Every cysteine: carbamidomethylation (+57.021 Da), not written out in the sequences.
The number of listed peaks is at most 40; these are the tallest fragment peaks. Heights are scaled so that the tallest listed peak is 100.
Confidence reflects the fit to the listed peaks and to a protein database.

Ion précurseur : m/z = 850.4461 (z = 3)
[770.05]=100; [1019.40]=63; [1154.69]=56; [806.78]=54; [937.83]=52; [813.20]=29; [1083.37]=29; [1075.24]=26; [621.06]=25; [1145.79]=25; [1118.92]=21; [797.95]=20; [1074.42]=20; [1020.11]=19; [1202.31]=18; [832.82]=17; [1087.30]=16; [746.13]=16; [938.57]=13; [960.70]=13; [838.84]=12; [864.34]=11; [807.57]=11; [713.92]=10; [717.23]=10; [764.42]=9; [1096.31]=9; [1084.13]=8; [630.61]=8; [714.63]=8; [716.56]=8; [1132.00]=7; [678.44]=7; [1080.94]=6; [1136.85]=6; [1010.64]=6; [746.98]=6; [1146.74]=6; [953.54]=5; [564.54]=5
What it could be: {"IEAAQYFDGKGEIPREDVATVLK": "99%"}
Elemental formula: C114H181N29O37 | Calculated monoisotopic mass: 2548.3173 Da | Intensity explained: 63% | Bond coverage: 15 of 22 | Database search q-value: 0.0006 | Species: Staphylococcus aureus | Neutral mass: 2548.316 Da
Peak labels: y10++ (564.54); y11++ (621.06); y6+ (630.61); y13++ (713.92); y20+++ (746.13); y21+++ (770.05); y15++ (806.78); b15++ (838.84); y16++ (864.34); y17++ (937.83); b8+ (938.57); b17++ (960.70); y18++ (1019.40); y19++ (1083.37); b20-H2O++ (1087.30); b20++ (1096.31); y20++ (1118.92); b21++ (1145.79); b22++ (1202.31)

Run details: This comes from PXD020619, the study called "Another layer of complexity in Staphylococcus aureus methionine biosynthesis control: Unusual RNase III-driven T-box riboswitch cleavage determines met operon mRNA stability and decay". organism=Staphylococcus aureus subsp. aureus str. Newman. Enzyme used for proteolysis: trypsin. Expect fragment mass errors of up to 0.5 m/z.